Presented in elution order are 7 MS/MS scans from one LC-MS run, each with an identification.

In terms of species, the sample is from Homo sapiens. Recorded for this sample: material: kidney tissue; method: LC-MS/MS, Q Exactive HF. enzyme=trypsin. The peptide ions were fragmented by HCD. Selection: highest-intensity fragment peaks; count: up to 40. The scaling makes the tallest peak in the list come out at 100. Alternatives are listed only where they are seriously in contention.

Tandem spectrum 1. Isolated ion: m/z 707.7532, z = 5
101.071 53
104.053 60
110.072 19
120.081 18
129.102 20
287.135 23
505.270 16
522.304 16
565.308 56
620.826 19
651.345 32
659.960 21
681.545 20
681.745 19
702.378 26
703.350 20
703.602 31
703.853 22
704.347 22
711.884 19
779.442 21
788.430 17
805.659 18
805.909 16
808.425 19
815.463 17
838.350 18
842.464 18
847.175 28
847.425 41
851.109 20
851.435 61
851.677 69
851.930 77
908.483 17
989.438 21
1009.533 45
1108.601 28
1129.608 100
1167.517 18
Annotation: 104.053 imm. M, 101.071 imm. Q, 1009.533 y8, 651.345 y5, 1108.601 y9, 779.442 y6, 711.884 y12++, 110.072 imm. H, 120.081 imm. F, 838.350 b8, 908.483 y7, 522.304 y4, 505.270 y8++
Hits:
  MPSHQGAEQQQQQHHVFISQVVTEKEFLSR picked at isotope +1 (prob. 90%)
Neutral mass: 3533.730 Da (M+1 peak)

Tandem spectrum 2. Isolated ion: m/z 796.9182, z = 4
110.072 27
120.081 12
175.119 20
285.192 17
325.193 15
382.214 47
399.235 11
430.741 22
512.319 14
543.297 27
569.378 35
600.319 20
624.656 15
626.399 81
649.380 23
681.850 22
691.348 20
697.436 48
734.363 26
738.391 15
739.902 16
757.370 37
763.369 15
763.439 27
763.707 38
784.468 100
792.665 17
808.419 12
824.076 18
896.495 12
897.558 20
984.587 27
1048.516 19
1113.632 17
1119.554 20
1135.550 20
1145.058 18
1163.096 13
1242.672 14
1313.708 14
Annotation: 784.468 y8, 626.399 y6, 697.436 y7, 382.214 b7++, 763.707 b21+++ iso1, 569.378 y5, 110.072 imm. H, 984.587 y10, 543.297 b10++, 734.363 b20+++, 649.380 b5, 681.850 b12++, 430.741 b8++, 897.558 y9, 600.319 b11++, 175.119 y1, 691.348 b19+++, 1135.550 b21-H2O++, 792.665 p-NH3++++, 285.192 y5++, 1113.632 y11, 763.369 b21+++, 624.656 b17+++, 738.391 b13++, 325.193 b5++, 1242.672 y12, 1313.708 y13, 512.319 b4, 1163.096 y22++, 808.419 b15-H2O++, 399.235 b3
Hits:
  RLEIHGGPPQNYIASHTAEESLSAGPAILR (prob. 99%)
Mass error: +0.4 ppm
Neutral mass: 3183.644 Da

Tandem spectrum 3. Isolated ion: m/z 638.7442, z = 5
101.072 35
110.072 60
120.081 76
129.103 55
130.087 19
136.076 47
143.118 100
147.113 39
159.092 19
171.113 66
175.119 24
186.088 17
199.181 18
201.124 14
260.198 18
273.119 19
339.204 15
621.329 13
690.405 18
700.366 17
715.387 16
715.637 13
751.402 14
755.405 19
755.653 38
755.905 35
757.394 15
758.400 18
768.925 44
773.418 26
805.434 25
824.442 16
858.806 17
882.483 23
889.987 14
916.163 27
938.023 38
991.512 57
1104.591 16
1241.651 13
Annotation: 143.118 a2, 171.113 b2, 110.072 imm. H, 991.512 y8, 129.103 y1-H2O, 768.925 y13++, 147.113 y1, 938.023 y16++, 101.072 imm. Q, 916.163 y25+++, 805.434 y7, 882.483 y24+++, 159.092 imm. W, 273.119 internal SGQ, 130.087 y1-NH3, 260.198 y2, 690.405 y6, 858.806 y23+++, 186.088 internal GQ, 1104.591 y9, 824.442 y14-NH3++, 339.204 internal PLQ, 1241.651 y10, 621.329 y10++
Hits:
  VASGQTAGVDKDGKPLQPVVHIWDSETLLK picked at isotope +1 (prob. 85%)
Neutral mass: 3188.685 Da (M+1 peak)

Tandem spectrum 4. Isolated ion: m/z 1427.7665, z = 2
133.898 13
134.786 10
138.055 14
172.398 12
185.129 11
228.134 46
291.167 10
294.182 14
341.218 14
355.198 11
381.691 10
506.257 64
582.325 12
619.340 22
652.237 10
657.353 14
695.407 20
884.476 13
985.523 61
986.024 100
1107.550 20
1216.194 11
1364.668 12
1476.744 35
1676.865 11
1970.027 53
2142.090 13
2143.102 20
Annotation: 986.024 y18++ iso1, 506.257 y5, 985.523 y18++, 1970.027 y18, 228.134 b2, 1476.744 y13, 619.340 y6, 1107.550 y10, 695.407 b7-H2O, 341.218 b3, 294.182 internal PPV, 884.476 b9, 582.325 b6-H2O, 1676.865 y15, 185.129 internal LA, 291.167 y3
Hits:
  VQLATSIGNPPVSLLQQC[+57.0215]TNILSQGSK picked at isotope +1 (prob. 90%)
Neutral mass: 2853.518 Da (M+1 peak)

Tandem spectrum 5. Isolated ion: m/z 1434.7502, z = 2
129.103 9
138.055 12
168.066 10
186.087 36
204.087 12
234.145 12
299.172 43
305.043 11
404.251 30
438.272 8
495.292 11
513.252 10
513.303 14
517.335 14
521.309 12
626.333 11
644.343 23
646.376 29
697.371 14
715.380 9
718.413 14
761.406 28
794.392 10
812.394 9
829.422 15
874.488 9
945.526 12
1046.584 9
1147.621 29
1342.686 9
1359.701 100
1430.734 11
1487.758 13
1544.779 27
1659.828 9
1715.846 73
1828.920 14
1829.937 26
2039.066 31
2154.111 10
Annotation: 1359.701 y13, 1715.846 y18, 299.172 b3, 186.087 b2, 2039.066 y21, 404.251 y4, 646.376 y6, 1147.621 y11, 761.406 y7, 1544.779 y16, 1829.937 y19 iso1, 644.343 b6, 829.422 b8, 1828.920 y19, 697.371 b7-H2O, 517.335 y5, 513.303 b5, 1487.758 y15, 945.526 y9, 234.145 y2, 626.333 b6-H2O, 1430.734 y14, 495.292 b5-H2O, 812.394 b8-NH3, 1342.686 y13-NH3, 874.488 y8, 715.380 b7, 129.103 y1-H2O, 438.272 internal NPII
Hits:
  GQILTMANPIIGNGGAPDTTALDELGLSK picked at isotope +1 (prob. 90%)
Neutral mass: 2867.486 Da (M+1 peak)

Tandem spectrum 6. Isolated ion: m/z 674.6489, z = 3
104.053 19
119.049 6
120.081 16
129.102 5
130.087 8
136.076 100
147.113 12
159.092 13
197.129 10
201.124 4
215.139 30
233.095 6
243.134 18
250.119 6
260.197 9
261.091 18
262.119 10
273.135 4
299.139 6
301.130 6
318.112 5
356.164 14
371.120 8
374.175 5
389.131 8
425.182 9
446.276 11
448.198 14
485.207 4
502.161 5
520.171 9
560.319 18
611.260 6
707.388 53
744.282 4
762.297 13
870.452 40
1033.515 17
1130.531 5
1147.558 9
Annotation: 136.076 imm. Y, 707.388 y5, 870.452 y6, 215.139 a2, 104.053 imm. M, 243.134 b2, 560.319 y4, 261.091 internal ME, 1033.515 y7, 120.081 imm. F, 356.164 b3-H2O, 448.198 internal FNW, 762.297 b7, 159.092 imm. W, 147.113 y1, 446.276 y3, 262.119 internal FN, 260.197 y2, 1147.558 y8, 425.182 internal YFN, 130.087 y1-NH3, 389.131 internal EGSD, 611.260 internal YFNW, 233.095 internal ME-CO, 301.130 internal NW, 318.112 internal MEG, 374.175 b3, 129.102 y1-H2O, 1130.531 y8-NH3, 273.135 internal NW-CO, 744.282 b7-H2O, 485.207 b4-H2O
Hits:
  ELMEGSDLNYYFNWIK (prob. 99%)
Mass error: +0.4 ppm
Neutral mass: 2020.925 Da

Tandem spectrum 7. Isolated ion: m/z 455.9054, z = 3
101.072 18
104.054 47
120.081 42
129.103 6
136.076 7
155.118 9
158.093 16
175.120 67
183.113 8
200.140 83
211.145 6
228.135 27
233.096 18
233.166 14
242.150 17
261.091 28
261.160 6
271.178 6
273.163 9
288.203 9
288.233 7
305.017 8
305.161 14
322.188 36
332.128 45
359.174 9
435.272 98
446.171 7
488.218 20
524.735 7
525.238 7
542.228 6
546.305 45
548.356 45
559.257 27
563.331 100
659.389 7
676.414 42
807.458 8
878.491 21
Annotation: 563.331 y4, 435.272 y3, 200.140 a2, 175.120 y1, 104.054 imm. M, 546.305 y4-NH3, 332.128 internal MEA, 676.414 y5, 120.081 imm. F, 322.188 y2, 261.091 internal ME, 559.257 b5, 228.135 b2, 878.491 y7, 488.218 b4, 233.096 internal ME-CO, 101.072 imm. Q, 242.150 internal LQ, 158.093 y1-NH3, 233.166 internal LF-CO, 305.161 y2-NH3, 359.174 b3, 807.458 y6, 659.389 y5-NH3, 261.160 internal LF, 542.228 b5-NH3
Hits:
  NIMEAMLQLFR (prob. 99%)
Mass error: -0.1 ppm
Neutral mass: 1364.694 Da